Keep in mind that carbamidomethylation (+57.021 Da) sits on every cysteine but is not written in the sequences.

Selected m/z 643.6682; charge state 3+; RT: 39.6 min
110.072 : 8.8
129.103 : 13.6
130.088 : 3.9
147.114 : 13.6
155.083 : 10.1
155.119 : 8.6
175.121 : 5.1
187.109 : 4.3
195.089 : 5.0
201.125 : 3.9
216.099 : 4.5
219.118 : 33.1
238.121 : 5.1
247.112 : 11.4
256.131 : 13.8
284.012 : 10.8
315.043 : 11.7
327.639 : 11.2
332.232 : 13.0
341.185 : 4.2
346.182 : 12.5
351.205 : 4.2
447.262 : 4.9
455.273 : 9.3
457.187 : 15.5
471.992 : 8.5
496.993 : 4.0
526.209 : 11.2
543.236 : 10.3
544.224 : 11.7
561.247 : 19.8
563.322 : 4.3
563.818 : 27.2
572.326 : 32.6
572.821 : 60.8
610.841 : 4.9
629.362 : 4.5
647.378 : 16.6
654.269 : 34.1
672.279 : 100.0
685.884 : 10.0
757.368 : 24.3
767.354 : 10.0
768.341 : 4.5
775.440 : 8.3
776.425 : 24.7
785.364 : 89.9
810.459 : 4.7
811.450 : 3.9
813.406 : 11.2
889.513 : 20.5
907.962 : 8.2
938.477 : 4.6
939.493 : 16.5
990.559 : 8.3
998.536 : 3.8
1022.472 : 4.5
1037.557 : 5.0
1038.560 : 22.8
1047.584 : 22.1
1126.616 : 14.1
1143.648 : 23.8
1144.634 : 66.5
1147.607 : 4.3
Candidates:
1. HGFDSQLPGTLETVN[Deamidated]GKK (confidence 99%)
Modified residues: deamidation on N15
Formula: C84H133N23O29
Calculated monoisotopic mass: 1927.9640 Da
Precursor error: +9.7 ppm
Share of listed intensity explained: 68%
Source protein: Synaptotagmin-16 (SYT16, Q17RD7)
Position in protein: 156-173
Neutral mass: 1927.983 Da
Order taken from the database: H1-G2, F3-D4, T13-V14, G16-K17
Peak identities:
110.072 : 8.8 immonium H
129.103 : 13.6 y1-H2O
130.088 : 3.9 y1-NH3
147.114 : 13.6 y1
155.083 : 10.1 PG internal
155.119 : 8.6 ?
175.121 : 5.1 ?
187.109 : 4.3 ?
195.089 : 5.0 b2
201.125 : 3.9 TV internal
216.099 : 4.5 SQ internal
219.118 : 33.1 ?
238.121 : 5.1 PGT-H2O internal
247.112 : 11.4 ?
256.131 : 13.8 PGT internal
284.012 : 10.8 ?
315.043 : 11.7 ?
327.639 : 11.2 b6-H2O 2+
332.232 : 13.0 y3
341.185 : 4.2 ?
346.182 : 12.5 ?
351.205 : 4.2 ?
447.262 : 4.9 y4
455.273 : 9.3 ?
457.187 : 15.5 b4
471.992 : 8.5 ?
496.993 : 4.0 ?
526.209 : 11.2 b5-H2O
543.236 : 10.3 ?
544.224 : 11.7 b5
561.247 : 19.8 ?
563.322 : 4.3 ?
563.818 : 27.2 y11-H2O 2+
572.326 : 32.6 ?
572.821 : 60.8 y11 2+
610.841 : 4.9 ?
629.362 : 4.5 y12 2+
647.378 : 16.6 y6
654.269 : 34.1 b6-H2O
672.279 : 100.0 b6
685.884 : 10.0 ?
757.368 : 24.3 a7
767.354 : 10.0 b7-H2O
768.341 : 4.5 b7-NH3
775.440 : 8.3 ?
776.425 : 24.7 y7
785.364 : 89.9 b7
810.459 : 4.7 ?
811.450 : 3.9 ?
813.406 : 11.2 ?
889.513 : 20.5 y8
907.962 : 8.2 ?
938.477 : 4.6 ?
939.493 : 16.5 ?
990.559 : 8.3 y9
998.536 : 3.8 ?
1022.472 : 4.5 b10-H2O
1037.557 : 5.0 ?
1038.560 : 22.8 ?
1047.584 : 22.1 y10
1126.616 : 14.1 y11-H2O
1143.648 : 23.8 ?
1144.634 : 66.5 y11
1147.607 : 4.3 ?

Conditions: Biological source: Homo sapiens. Tandem mass spectra were obtained by HCD.